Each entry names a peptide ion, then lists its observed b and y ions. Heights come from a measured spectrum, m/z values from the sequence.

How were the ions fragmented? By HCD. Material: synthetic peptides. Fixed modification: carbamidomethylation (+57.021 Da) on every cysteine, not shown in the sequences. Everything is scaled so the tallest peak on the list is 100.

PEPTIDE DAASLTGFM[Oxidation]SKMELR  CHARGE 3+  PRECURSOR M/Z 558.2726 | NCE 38
<pre>
175.119;34 "y1"
187.071;100 "b2"
258.108;21 "b3"
288.203;42 "y2"
338.694;2 "y5²⁺"
345.140;4 "b4"
382.210;3 "y6²⁺"
417.246;10 "y3"
455.728;13 "y7²⁺"
529.262;8 "y8²⁺"
548.286;30 "y4"
557.773;14 "y9²⁺"
559.272;3 "b6"
608.297;26 "y10²⁺"
664.839;4 "y11²⁺"
676.381;21 "y5"
708.355;4 "y12²⁺"
763.413;44 "y6"
910.448;10 "y7"
1057.517;2 "y8"
1114.538;5 "y9"
1215.586;4 "y10"
</pre>

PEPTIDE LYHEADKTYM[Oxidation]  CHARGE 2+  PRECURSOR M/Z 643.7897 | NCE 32
<pre>
166.053;35 "y1"
277.155;4 "b2"
329.117;24 "y2"
414.214;36 "b3"
430.164;10 "y3"
479.735;3 "b8²⁺"
505.716;100 "y8²⁺"
543.256;11 "b4"
558.259;8 "y4"
561.267;5 "b9²⁺"
587.248;16 "y9²⁺"
614.293;5 "b5"
673.286;8 "y5"
729.320;9 "b6"
744.323;30 "y6"
857.415;4 "b7"
873.366;31 "y7"
958.463;4 "b8"
1010.425;14 "y8"
1121.526;2 "b9"
1173.488;1 "y9"
</pre>

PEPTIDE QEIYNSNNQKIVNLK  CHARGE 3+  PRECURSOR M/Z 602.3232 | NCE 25
<pre>
147.113;17 "y1"
258.108;7 "b2"
260.197;10 "y2"
371.193;28 "b3"
374.240;17 "y3"
473.308;14 "y4"
478.798;3 "y8²⁺"
535.819;7 "y9²⁺"
579.336;31 "y10²⁺"
586.392;10 "y5"
636.357;62 "y11²⁺"
714.487;3 "y6"
717.889;100 "y12²⁺"
829.928;3 "b14²⁺"
</pre>

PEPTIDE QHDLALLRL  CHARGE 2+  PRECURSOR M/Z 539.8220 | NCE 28
<pre>
132.102;2 "y1"
266.125;16 "b2"
288.203;17 "y2"
381.152;7 "b3"
401.287;26 "y3"
474.275;39 "b8²⁺"
475.793;47 "y8²⁺"
494.236;2 "b4"
514.371;51 "y4"
565.273;2 "b5"
585.408;79 "y5"
678.357;2 "b6"
698.492;45 "y6"
813.519;100 "y7"
950.578;2 "y8"
</pre>

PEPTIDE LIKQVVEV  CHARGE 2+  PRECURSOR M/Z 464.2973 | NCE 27
<pre>
118.086;77 "y1"
227.175;29 "b2"
247.129;38 "y2"
291.702;6 "b5²⁺"
341.237;12 "b6²⁺"
346.197;8 "y3"
355.270;6 "b3"
405.758;17 "b7²⁺"
483.329;19 "b4"
573.324;2 "y5"
582.397;85 "b5"
681.466;98 "b6"
701.419;100 "y6"
810.508;60 "b7"
</pre>

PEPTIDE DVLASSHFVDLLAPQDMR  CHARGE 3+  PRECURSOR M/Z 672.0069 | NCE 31
<pre>
175.119;4 "y1"
215.103;18 "b2"
306.159;32 "y2"
323.652;39 "y5²⁺"
328.187;7 "b3"
359.171;7 "y6²⁺"
399.224;2 "b4"
421.186;5 "y3"
429.211;2 "b8²⁺"
536.259;5 "b10²⁺"
549.245;8 "y4"
592.801;2 "b11²⁺"
646.298;100 "y5"
710.347;4 "b7"
717.335;46 "y6"
721.366;2 "y12²⁺"
764.882;1 "y13²⁺"
808.398;2 "y14²⁺"
830.419;15 "y7"
843.917;6 "y15²⁺"
857.415;17 "b8"
900.459;11 "y16²⁺"
943.503;5 "y8"
956.484;6 "b9"
1058.530;8 "y9"
1071.510;43 "b10"
1157.598;7 "y10"
1184.595;35 "b11"
1297.679;5 "b12"
1304.667;4 "y11"
1368.716;3 "b13"
</pre>

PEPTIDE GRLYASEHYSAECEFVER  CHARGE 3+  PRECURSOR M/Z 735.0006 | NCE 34
<pre>
175.119;25 "y1"
214.130;3 "b2"
304.162;4 "y2"
327.214;2 "b3"
403.230;4 "y3"
457.728;65 "b8²⁺"
490.277;2 "b4"
539.259;12 "b9²⁺"
550.298;18 "y4"
561.314;7 "b5"
582.775;20 "b10²⁺"
618.294;6 "b11²⁺"
648.346;10 "b6"
679.341;9 "y5"
682.815;8 "b12²⁺"
713.806;4 "y11²⁺"
762.830;3 "b13²⁺"
777.389;100 "b7"
827.352;6 "b14²⁺"
839.372;26 "y6"
914.448;25 "b8"
950.420;7 "b16²⁺"
968.414;20 "y7"
1039.451;28 "y8"
1126.483;69 "y9"
1289.547;34 "y10"
</pre>

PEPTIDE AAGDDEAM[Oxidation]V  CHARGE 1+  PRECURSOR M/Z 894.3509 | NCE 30
<pre>
143.081;14 "b2"
265.122;100 "y2"
315.130;36 "b4"
336.159;47 "y3"
430.157;45 "b5"
559.199;66 "b6"
630.237;75 "b7"
777.272;29 "b8"
</pre>

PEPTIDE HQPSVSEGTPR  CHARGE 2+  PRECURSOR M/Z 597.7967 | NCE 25
<pre>
266.125;73 "b2"
272.172;1 "y2"
430.241;3 "y4"
465.238;1 "y9²⁺"
529.267;6 "y10²⁺"
646.315;3 "y6"
929.469;100 "y9"
1057.527;4 "y10"
</pre>

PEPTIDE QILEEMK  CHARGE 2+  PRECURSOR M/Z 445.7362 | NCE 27
<pre>
147.113;32 "y1"
242.150;7 "b2"
278.153;43 "y2"
325.165;34 "y5²⁺"
407.196;25 "y3"
536.238;62 "y4"
613.319;4 "b5"
649.323;100 "y5"
744.360;3 "b6"
762.407;9 "y6"
</pre>

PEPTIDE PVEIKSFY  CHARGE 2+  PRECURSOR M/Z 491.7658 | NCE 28
<pre>
182.081;34 "y1"
197.128;55 "b2"
326.171;24 "b3"
327.695;1 "b6²⁺"
329.150;10 "y2"
401.229;15 "b7²⁺"
416.182;2 "y3"
439.255;10 "b4"
443.239;1 "y7²⁺"
544.277;28 "y4"
567.350;6 "b5"
654.382;7 "b6"
657.361;27 "y5"
786.403;100 "y6"
885.472;43 "y7"
</pre>

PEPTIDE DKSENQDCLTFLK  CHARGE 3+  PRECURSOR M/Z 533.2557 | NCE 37
<pre>
147.113;65 "y1"
204.136;2 "y3²⁺"
244.129;30 "b2"
254.660;2 "y4²⁺"
260.197;69 "y2"
287.627;14 "b5²⁺"
331.161;11 "b3"
351.656;4 "b6²⁺"
391.217;2 "y6²⁺"
407.265;52 "y3"
409.170;6 "b7²⁺"
460.204;31 "b4"
508.313;100 "y4"
574.247;21 "b5"
621.397;46 "y5"
702.305;7 "b6"
781.428;41 "y6"
817.332;14 "b7"
896.455;22 "y7"
977.363;3 "b8"
</pre>

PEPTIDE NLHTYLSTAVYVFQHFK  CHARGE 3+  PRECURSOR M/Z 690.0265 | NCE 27
<pre>
147.113;30 "y1"
228.134;10 "b2"
294.181;20 "y2"
365.193;10 "b3"
403.221;10 "y6²⁺"
431.240;20 "y3"
484.753;40 "y7²⁺"
501.256;20 "b9²⁺"
534.287;20 "y8²⁺"
559.299;10 "y4"
706.367;70 "y5"
742.388;10 "b6"
805.436;60 "y6"
852.443;30 "y14²⁺"
920.973;20 "y15²⁺"
930.468;10 "b8"
968.499;100 "y7"
1001.505;20 "b9"
1067.567;30 "y8"
1100.573;30 "b10"
</pre>